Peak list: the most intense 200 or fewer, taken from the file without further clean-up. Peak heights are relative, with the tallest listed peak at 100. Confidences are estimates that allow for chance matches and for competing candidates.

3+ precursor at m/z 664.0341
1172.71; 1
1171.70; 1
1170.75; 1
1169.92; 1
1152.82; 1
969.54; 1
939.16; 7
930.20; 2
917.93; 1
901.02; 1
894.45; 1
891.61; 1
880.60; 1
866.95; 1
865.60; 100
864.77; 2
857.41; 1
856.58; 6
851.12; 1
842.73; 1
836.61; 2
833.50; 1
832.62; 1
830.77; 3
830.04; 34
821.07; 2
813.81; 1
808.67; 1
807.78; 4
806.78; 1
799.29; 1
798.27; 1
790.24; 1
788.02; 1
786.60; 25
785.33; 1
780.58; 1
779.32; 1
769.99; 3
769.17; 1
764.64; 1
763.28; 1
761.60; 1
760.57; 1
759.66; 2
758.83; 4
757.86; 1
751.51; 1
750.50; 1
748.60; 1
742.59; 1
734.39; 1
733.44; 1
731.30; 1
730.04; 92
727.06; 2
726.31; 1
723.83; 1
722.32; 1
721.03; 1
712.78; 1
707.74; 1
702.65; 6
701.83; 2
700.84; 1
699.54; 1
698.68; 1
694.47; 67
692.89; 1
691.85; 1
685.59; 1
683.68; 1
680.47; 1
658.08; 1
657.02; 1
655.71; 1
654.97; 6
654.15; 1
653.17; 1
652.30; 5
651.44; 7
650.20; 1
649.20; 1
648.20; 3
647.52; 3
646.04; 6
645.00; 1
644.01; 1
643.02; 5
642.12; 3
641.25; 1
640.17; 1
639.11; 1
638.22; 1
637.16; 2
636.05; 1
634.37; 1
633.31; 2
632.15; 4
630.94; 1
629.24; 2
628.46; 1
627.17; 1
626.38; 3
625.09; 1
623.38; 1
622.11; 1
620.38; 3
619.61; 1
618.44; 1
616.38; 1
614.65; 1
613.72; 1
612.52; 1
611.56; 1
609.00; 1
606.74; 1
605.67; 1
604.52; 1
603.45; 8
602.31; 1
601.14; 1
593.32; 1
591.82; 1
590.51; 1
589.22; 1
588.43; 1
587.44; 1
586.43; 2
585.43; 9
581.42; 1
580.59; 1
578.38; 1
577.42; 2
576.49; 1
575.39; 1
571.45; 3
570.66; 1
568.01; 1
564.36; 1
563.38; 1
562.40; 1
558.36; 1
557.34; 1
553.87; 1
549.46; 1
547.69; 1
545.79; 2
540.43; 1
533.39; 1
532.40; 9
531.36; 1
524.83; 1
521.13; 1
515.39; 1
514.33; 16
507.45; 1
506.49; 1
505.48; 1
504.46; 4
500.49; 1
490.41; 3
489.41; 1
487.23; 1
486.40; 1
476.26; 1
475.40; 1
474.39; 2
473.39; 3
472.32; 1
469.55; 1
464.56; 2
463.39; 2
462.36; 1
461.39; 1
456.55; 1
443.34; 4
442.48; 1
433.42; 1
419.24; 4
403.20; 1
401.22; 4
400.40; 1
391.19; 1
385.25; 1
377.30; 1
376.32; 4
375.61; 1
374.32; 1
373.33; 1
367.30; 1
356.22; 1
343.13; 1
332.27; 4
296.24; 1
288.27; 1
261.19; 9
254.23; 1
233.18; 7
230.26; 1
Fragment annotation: 376.32 y1, 545.79 y7^2+, 646.04 y9^2+, 694.47 y10^2+, 730.04 y11^2+, 786.60 y12^2+, 830.04 y13^2+, 865.60 y14^2+, 939.16 y15^2+, 261.19 b2, 332.27 b3, 419.24 b4, 532.40 b5, 603.45 b6, 856.58 y14-18^2+, 514.33 b5-18, 585.43 b6-18, 233.18 a2, 377.30 y1 13C, 515.39 b5-18 13C, 533.39 b5 13C, 586.43 b6-18 13C, 604.52 b6 13C
Possible sequences:
* IFASIAPSIYGHEDIK[TMT6plex] (confidence 99%)
Chemical formula: C90[13C]4H145N20[15N]O26
Error: +1.5 ppm
Protein match: DNA replication licensing factor MCM2 (MCM2, P49736)
Position in protein: 477-492
Protein's organism: Homo sapiens
Observed mass: 1989.080 Da
Residues the ladder does not order: S8-I9, Y10-I15

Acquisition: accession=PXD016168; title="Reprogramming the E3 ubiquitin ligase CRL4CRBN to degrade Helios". Organism: Homo sapiens. Conditions of this sample: run type: fraction series; strain: Jurkat; material: cells; health: T-cell acute lymphoblastic leukemia cell line; time: 4 hours; tmt channels: vehicle (DMSO) x3, ALV1 1 µM, ALV2 1 µM; fraction: 17. Enzyme: trypsin. The measurements used Orbitrap Fusion Lumos as the mass spectrometer and CID for fragmentation. MS2 resolution: low (0.5 m/z tolerance).